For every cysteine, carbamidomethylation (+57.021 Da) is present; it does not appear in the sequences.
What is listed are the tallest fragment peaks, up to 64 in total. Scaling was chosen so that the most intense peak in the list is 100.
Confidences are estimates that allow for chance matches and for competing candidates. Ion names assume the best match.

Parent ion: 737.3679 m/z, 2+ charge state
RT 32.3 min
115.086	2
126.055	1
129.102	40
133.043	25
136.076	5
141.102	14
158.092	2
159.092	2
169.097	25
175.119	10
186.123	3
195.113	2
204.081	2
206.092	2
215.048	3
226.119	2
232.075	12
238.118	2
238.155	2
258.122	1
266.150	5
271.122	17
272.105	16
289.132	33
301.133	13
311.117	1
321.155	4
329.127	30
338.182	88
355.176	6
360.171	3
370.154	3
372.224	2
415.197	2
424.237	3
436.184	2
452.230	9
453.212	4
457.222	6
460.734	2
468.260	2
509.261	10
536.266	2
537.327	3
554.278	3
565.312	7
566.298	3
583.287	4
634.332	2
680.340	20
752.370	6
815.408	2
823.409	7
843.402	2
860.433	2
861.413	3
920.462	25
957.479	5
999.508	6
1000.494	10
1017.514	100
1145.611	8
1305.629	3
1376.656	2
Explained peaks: imm C(cam) = 133.043; imm Y = 136.076; a2 = 141.102; y1-NH3 = 158.092; imm W = 159.092; b2 = 169.097; y1 = 175.119; int PP = 195.113; int AC-CO = 204.081; int AC = 232.075; int AW = 258.122; int PPA = 266.150; int CK = 289.132; a3 = 301.133; b3-H2O = 311.117; y2-NH3 = 321.155; b3 = 329.127; y2 = 338.182; int PAW = 355.176; int ACK = 360.171; int WID = 415.197; y3-NH3 = 436.184; int PPAW = 452.230; y3 = 453.212; b4 = 457.222; y7²⁺ = 460.734; int PAWI = 468.260; y8²⁺ = 509.261; b5-H2O = 536.266; b5 = 554.278; int PPAWI = 565.312; y4 = 566.298; int PAWID = 583.287; int PPAWID = 680.340; y5 = 752.370; y6 = 823.409; y7 = 920.462; y8-H2O = 999.508; y8-NH3 = 1000.494; y8 = 1017.514; y9 = 1145.611; y10 = 1305.629
Interpretation: PACKPPAWIDYR [99%]
Chemical formula: C68H100N18O17S | Monoisotopic mass: 1472.7235 Da | Explained intensity: 82% | Precursor neutral mass: 1472.721 Da | Stretches of unproven order: P1-A2

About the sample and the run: The sample: run type: standard. Dissociation method: HCD. The sample consists of synthetic peptides.